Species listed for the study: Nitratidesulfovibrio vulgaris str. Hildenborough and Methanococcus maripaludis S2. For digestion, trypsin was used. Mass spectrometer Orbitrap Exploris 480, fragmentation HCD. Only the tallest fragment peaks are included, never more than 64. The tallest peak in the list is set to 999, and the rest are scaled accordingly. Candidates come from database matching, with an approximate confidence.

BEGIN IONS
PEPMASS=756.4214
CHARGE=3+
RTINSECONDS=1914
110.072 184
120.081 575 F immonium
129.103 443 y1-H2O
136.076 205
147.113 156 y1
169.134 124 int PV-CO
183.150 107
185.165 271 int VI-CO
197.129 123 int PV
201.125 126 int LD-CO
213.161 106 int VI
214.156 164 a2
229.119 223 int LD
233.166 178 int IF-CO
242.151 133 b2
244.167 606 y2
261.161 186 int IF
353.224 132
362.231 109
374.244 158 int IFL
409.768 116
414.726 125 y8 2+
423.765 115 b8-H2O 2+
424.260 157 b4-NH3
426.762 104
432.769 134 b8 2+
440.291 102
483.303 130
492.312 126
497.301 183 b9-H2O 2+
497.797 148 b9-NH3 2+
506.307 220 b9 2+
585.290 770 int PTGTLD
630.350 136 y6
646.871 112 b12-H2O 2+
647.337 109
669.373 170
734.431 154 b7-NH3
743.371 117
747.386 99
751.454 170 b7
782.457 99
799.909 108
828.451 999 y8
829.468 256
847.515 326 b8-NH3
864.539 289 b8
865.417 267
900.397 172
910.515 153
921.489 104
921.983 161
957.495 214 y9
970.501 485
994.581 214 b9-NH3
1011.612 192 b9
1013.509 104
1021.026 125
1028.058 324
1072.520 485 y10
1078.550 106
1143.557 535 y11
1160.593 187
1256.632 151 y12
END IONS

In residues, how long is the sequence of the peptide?
It contains 21 residues.

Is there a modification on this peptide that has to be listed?
The answer is no.

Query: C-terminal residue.
Lysine (K).

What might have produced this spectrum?
QIAKNPVIFLADEPTGTLDPK - near certain

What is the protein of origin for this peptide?
Methyl coenzyme M reductase, component A2 (atwA, Q6LZK7, Methanococcus maripaludis), residues 183 to 203.

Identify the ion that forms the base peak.
m/z 828.451 is identified as y8, representing the last 8 residues (PTGTLDPK), charge 1+.

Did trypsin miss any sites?
missed=1; after K4.

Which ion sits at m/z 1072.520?
You are looking at y10 at m/z 1072.520, which corresponds to the last 10 residues (DEPTGTLDPK), charge 1+.